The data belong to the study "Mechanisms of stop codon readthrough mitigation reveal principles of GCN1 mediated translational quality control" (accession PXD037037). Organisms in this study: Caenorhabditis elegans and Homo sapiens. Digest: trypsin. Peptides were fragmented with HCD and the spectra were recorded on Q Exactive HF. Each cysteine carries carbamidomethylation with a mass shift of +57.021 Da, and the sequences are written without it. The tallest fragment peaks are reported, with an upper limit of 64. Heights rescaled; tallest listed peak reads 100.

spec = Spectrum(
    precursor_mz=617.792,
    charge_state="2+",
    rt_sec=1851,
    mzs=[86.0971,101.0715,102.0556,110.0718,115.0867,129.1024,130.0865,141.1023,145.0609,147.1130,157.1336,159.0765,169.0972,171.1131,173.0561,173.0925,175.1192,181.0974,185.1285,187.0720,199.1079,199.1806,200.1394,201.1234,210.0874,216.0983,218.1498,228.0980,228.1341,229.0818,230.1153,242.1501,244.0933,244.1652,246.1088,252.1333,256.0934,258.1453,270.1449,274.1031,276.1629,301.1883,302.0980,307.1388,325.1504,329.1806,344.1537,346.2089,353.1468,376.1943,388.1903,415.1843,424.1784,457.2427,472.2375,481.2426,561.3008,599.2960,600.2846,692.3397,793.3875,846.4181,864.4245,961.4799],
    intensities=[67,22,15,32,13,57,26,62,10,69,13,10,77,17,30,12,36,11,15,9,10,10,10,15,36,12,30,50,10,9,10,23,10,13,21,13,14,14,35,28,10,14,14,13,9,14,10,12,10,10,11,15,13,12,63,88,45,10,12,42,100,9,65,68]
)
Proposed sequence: DGTPATMSQQAK
Conf.: 0.99
Mods: none
Elemental formula: C49H83N15O20S
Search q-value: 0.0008
From protein: Cytochrome c domain-containing protein (cyc-1, Q18853)
Order not shown by the fragments: D1-G2, S8-Q9
Peak labels:
| m/z | ion |
|---|---|
| 793.3875 | y7 |
| 481.2426 | y9++ |
| 169.0972 | internal PA |
| 147.1130 | y1 |
| 961.4799 | y9 |
| 864.4245 | y8 |
| 472.2375 | y9-H2O++ |
| 141.1023 | internal PA-CO |
| 129.1024 | y1-H2O |
| 561.3008 | y5 |
| 692.3397 | y6 |
| 270.1449 | internal TPA |
| 218.1498 | y2 |
| 173.0561 | b2 |
| 274.1031 | b3 |
| 130.0865 | y1-NH3 |
| 101.0715 | Imm-Q |
| 246.1088 | a3 |
| 171.1131 | internal TP-CO |
| 201.1234 | y2-NH3 |
| 256.0934 | b3-H2O |
| 329.1806 | y3-NH3 |
| 252.1333 | internal TPA-H2O |
| 424.1784 | b5-H2O |
| 173.0925 | internal AT |
| 216.0983 | internal SQ |
| 346.2089 | y3 |
| 457.2427 | y4-NH3 |
| 181.0974 | internal TP-H2O |
| 388.1903 | y7-H2O++ |
| 159.0765 | internal GT |
| 353.1468 | b4-H2O |
| 200.1394 | y2-H2O |
| 145.0609 | a2 |
| 344.1537 | internal SQQ |
| 199.1079 | internal TP |
| 846.4181 | y8-H2O |